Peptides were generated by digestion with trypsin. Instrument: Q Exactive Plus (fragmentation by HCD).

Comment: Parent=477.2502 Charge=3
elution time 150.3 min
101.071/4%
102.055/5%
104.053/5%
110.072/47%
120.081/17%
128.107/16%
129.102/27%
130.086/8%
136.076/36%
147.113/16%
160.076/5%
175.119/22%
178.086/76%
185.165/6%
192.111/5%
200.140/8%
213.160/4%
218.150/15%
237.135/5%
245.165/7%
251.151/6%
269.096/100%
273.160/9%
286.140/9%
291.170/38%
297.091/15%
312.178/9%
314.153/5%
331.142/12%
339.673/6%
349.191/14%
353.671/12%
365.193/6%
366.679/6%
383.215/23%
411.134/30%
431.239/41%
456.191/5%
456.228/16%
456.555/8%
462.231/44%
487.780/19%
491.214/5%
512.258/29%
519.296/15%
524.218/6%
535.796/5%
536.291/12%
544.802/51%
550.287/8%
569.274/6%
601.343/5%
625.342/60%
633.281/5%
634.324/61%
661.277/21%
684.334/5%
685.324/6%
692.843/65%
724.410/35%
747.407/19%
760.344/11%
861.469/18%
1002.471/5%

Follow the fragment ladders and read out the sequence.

With m/z 477.2502 and charge 3+, the precursor has a neutral mass of 1428.729 Da.

The y series goes from the C-terminus, and its starting value is water plus a proton (19.018):
y1 175.119: +156.101 = R
y2 312.178: +137.059 = H
y3 383.215: +71.037 = A
y4 512.258: +129.043 = E
y5 625.342: +113.084 = L/I
y6 724.410: +99.068 = V
y7 861.469: +137.059 = H
Last y ion to whole peptide (MH+): 568.27 = residues not identified by this step

b ions, from the N-terminus, starting at a proton (1.007):
b 456.191: +455.184 = residues not identified by this step
b 569.274: +113.083 = L/I

Partial sequence: [455.184]LHVLEAHR. Mass does not tell L from I, so L stands for either.

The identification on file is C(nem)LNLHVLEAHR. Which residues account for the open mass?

C(nem)LN weighs 455.184, for the gap of 455.184.
Peptide mass: 1428.730 Da (calculated).

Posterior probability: 99%
Peaks accounted for: 625.342 = y5, 544.802 = y9^2, 110.072 = imm H, 431.239 = y7^2, 724.410 = y6, 512.258 = y4, 383.215 = y3, 175.119 = y1, 487.780 = y8^2, 861.469 = y7, 353.671 = b5^2, 536.291 = y9-NH3^2, 312.178 = y2, 365.193 = int(NLH), 569.274 = b4, 535.796 = y9-H2O^2, 456.191 = b3, 314.153 = a2, 192.111 = y3^2, 102.055 = imm E, 601.343 = y10^2